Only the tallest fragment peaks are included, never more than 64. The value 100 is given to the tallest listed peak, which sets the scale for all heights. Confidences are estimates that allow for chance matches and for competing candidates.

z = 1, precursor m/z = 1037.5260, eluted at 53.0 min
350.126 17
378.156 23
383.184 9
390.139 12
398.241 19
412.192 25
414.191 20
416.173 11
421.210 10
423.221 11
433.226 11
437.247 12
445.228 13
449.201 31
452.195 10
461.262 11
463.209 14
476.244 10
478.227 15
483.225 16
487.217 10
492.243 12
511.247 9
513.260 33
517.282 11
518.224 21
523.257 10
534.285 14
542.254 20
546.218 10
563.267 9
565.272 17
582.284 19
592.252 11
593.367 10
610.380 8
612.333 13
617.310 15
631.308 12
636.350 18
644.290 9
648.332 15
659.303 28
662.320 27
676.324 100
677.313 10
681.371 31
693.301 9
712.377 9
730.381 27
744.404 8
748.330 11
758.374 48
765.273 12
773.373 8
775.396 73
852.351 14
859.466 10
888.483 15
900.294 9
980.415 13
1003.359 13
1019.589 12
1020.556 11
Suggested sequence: VYDALNVLM (0.98)
Calculated mass: 1036.5263 Da; Matched intensity: 37%; Cleavages seen: 6 of 8; Order not fixed by the main ion series: V1-D3
Fragment ions: b3+ (378.156), internal ALNV (398.241), internal DALN (414.191), a4+ (421.210), b4+ (449.201), internal YDAL (463.209), y4+ (476.244), a6+ (648.332), b6-NH3+ (659.303), b6+ (676.324), b7-NH3+ (758.374), b7+ (775.396), b8+ (888.483)

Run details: Material from Homo sapiens was analysed. Recorded for this sample: material: pleural effusion cells; clinical group: epithelioid malignant pleural mesothelioma; extract: HLA class I peptides (W6/32 immunoprecipitation). The samples were not digested with a protease. Instrument: Bruker Daltonics timsTOF series.